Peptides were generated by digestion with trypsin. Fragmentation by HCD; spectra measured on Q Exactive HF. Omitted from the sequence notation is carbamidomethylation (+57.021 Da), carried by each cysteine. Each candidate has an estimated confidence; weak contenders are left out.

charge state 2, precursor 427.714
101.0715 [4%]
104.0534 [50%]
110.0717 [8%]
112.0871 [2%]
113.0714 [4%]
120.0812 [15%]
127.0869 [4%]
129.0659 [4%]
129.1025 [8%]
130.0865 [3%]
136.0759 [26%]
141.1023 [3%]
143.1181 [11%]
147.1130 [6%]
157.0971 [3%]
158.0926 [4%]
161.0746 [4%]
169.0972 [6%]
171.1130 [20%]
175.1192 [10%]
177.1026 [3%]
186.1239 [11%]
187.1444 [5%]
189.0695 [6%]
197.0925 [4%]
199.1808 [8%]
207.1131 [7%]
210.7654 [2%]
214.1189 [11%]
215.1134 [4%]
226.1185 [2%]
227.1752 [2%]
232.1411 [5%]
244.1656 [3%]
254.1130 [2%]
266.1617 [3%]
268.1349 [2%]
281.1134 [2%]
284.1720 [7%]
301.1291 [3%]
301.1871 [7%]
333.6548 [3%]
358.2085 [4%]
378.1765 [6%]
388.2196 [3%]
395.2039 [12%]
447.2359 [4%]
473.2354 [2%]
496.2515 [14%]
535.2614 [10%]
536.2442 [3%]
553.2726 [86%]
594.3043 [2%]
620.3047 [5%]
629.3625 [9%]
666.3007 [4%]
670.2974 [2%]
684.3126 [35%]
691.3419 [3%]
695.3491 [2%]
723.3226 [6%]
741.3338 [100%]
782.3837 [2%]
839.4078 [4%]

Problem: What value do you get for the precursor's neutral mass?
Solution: 853.413 Da = 2 × (m/z − 1.00728).

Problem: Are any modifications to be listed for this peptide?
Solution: No modifications to list.

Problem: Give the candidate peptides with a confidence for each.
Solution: LGMGTYGR
Match confidence: 99%
Other possibilities: none

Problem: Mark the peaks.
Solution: 741.3338 is y7, 553.2726 is y5, 104.0534 is immonium M, 684.3126 is y6, 136.0759 is immonium Y, 171.1130 is b2, 496.2515 is y4, 395.2039 is y3, 143.1181 is a2, 535.2614 is y5-H2O, 175.1192 is y1, 723.3226 is y7-H2O, 378.1765 is y3-NH3, 189.0695 is internal-GM, 232.1411 is y2, 161.0746 is internal-GM-CO, 215.1134 is y2-NH3, 158.0926 is y1-NH3, 666.3007 is y6-H2O, 333.6548 is y6-H2O^2, 536.2442 is y5-NH3, 268.1349 is y5-H2O^2, 112.0871 is immonium R-NH3

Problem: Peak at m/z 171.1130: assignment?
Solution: That peak, m/z 171.1130, is b2: the first 2 residues (LG), charge 1+.

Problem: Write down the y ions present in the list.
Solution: y1, y2, y3, y4, y5, y6 and y7.